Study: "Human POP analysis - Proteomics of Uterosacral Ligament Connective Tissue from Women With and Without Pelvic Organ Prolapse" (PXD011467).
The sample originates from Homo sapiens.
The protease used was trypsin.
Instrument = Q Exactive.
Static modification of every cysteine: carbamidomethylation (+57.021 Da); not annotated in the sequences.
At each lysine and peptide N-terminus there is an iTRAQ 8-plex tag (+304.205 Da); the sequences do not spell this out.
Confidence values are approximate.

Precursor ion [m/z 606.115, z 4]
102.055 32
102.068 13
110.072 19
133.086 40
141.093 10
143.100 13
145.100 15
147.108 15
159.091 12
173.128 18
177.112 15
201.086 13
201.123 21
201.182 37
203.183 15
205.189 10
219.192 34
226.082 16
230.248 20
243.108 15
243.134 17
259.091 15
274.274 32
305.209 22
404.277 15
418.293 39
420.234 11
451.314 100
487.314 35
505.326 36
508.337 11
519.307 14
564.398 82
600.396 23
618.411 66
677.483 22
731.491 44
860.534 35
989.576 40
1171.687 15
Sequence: LSLLEELSLAENQLLK
Assignment confidence: almost certain, 99%
Runners-up: none close
Mods: only the fixed ones
Monoisotopic mass: 2420.4352 Da
Share of listed intensity explained: 65%
Bond coverage: 9 of 15
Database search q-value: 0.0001
Neutral mass: 2420.431 Da
Residues whose order the peaks leave open: L7-Q13
Fragment matches:
102.055: E immonium
173.128: internal SL-CO
201.086: internal AE
201.123: internal SL
243.108: internal NQ
243.134: internal LE
259.091: internal EE
305.209: intact tag
418.293: b1
451.314: y1
487.314: b2-H2O
505.326: b2
564.398: y2
600.396: b3-H2O
618.411: b3
677.483: y3
731.491: b4
860.534: b5
989.576: b6
1171.687: b8-H2O